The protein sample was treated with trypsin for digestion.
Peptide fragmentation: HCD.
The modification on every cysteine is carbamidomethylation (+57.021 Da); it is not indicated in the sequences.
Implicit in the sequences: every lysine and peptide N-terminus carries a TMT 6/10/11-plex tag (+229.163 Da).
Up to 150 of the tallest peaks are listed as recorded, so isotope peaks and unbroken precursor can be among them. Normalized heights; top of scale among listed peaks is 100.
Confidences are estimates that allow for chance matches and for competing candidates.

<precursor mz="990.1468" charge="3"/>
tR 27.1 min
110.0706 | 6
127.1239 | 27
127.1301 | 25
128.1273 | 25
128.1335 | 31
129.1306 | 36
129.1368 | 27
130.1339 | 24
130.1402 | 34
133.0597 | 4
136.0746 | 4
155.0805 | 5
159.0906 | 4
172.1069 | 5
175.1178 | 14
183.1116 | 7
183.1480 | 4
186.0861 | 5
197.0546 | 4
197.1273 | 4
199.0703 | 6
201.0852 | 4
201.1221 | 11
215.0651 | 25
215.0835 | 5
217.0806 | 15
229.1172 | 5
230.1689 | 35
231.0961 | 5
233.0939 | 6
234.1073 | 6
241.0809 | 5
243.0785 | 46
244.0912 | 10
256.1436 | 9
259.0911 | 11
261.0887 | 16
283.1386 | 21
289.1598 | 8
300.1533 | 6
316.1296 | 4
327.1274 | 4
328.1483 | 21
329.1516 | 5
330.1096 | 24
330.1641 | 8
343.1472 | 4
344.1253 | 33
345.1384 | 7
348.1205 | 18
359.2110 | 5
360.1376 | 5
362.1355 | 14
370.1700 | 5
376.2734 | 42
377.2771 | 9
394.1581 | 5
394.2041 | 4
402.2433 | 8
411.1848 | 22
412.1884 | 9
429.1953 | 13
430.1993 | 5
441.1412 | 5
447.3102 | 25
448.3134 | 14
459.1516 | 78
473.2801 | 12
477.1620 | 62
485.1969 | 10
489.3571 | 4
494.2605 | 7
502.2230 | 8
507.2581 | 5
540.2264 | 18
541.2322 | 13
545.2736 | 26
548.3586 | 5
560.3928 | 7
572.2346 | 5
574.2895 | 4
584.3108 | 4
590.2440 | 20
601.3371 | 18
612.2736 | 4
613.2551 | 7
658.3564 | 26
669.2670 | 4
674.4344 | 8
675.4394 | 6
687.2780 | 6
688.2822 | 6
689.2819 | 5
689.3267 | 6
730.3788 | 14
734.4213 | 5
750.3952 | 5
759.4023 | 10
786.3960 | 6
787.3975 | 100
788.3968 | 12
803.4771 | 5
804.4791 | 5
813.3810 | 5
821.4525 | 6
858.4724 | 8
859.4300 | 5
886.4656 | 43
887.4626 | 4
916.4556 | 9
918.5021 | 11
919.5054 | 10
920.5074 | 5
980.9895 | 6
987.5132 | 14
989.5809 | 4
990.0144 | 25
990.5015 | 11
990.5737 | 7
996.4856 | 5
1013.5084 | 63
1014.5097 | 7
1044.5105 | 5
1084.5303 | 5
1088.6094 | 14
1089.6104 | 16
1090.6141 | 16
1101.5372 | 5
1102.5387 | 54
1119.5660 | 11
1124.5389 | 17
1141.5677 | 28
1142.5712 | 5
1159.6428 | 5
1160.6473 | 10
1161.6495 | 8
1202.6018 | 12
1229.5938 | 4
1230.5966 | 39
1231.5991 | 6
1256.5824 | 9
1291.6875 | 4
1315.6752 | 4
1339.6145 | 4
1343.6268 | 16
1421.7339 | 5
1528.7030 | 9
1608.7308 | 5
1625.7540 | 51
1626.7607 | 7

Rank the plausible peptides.
#1 EGELEVTDQLPGQSDQPWEQALNR, probability 0.99

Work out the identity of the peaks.
mz,ion
787.3975,b5
1013.5084,y8
1102.5387,b8
1625.7540,y14
886.4656,b6
1230.5966,b9
129.1306,tag reporter
230.1689,whole tag
130.1402,tag reporter
128.1335,tag reporter
1141.5677,y9
129.1368,tag reporter
127.1239,tag reporter
545.2736,b3
658.3564,b4
128.1273,tag reporter
127.1301,tag reporter
130.1339,tag reporter
283.1386,int. PGQ
601.3371,y5
1124.5389,y9-NH3
1343.6268,y11
987.5132,b7
175.1178,y1
730.3788,y6
429.1953,int. GELE
788.3968,b5 M+1
473.2801,y4
1202.6018,a9
485.1969,int. PGQSD
759.4023,a5
1528.7030,y13
1256.5824,y10
916.4556,y7
330.1641,int. EVT
858.4724,a6
402.2433,y3
289.1598,y2
1014.5097,y8 M+1
613.2551,int. PGQSDQ
1626.7607,y14 M+1
345.1384,int. TDQ
1231.5991,b9 M+1
300.1533,int. GEL
1142.5712,y9 M+1
359.2110,b1
1608.7308,y14-NH3
370.1700,int. PGQS
1084.5303,b8-H2O
430.1993,int. GELE M+1
507.2581,y8++
813.3810,y14++
996.4856,y8-NH3
584.3108,y5-NH3
887.4626,b6 M+1
612.2736,int. PWEQA
327.1274,int. TDQ-H2O
159.0906,immonium W

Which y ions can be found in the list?
y1, y2, y3, y4, y5, y6, y7, y8, y9, y10, y11, y13 and y14.

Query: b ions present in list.
b1, b3, b4, b5, b6, b7, b8 and b9.

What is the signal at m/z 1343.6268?
The ion y11 gives the peak at m/z 1343.6268; it corresponds to the last 11 residues (SDQPWEQALNR), charge 1+.

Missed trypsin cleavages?
The peptide contains none.